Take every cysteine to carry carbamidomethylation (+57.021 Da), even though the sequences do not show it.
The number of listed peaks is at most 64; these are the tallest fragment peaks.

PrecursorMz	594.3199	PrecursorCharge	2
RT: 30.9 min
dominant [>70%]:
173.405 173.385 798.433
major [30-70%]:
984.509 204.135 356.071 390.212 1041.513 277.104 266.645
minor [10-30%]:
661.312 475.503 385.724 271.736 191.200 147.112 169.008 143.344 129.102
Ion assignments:
- 147.11: y1 +K
- 204.14: y2 +G
- 390.21: y3 +W
- 798.43: b7
- 984.51: b8 +W
- 1041.51: b9 +G
- 129.10: y1-H2O
Rank 1: GPLRNPYWGK (confidence 0.75)

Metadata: Derived from Ferrimicrobium acidiphilum DSM 19497. Recorded for this sample: run type: fraction series; strain: DSM 19497; material: cells; fraction: basic reverse phase fraction 02. Proteolysis was carried out with trypsin. The peptide ions were fragmented by HCD; the mass spectrometer was Orbitrap Fusion.